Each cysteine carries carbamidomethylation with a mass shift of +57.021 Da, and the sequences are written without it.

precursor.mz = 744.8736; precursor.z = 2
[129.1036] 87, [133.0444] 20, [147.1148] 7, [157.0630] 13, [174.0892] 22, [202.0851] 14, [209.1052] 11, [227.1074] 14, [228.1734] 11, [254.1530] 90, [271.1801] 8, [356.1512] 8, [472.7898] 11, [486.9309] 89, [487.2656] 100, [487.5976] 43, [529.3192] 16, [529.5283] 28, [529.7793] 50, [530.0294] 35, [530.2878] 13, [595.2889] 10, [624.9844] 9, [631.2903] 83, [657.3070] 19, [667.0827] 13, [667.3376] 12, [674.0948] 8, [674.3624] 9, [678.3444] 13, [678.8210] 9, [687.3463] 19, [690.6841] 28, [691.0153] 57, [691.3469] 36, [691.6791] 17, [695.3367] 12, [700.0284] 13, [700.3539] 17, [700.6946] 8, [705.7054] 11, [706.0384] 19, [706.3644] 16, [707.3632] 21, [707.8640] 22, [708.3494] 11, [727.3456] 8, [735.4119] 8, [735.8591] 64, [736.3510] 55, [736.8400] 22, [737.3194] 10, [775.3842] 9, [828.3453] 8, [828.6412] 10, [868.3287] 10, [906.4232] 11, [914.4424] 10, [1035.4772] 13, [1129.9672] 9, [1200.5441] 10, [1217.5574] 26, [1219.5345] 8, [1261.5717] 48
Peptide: VKPEEMMDERPK - 99%
Mods: none
Formula: C62H105N17O21S2
Error: +14.4 ppm
Explained intensity: 24%
Cleavages seen: 7 of 11
Measured neutral mass: 1487.733 Da
Marked peaks: 129.1036 y(1)-H2O, 631.2903 y(10)^2, 735.8591 p-H2O^2, 1261.5717 y(10), 529.3192 y(4), 1035.4772 y(8), 695.3367 y(11)^2, 906.4232 y(7), 228.1734 b(2), 775.3842 y(6), 356.1512 int. PEE, 147.1148 y(1)

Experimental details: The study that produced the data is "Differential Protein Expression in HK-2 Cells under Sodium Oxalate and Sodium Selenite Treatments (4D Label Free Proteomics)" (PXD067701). This one is from Homo sapiens. Sample details: strain: HK-2; material: cells. Protease: trypsin. Acquisition details: instrument Q Exactive, fragmentation HCD.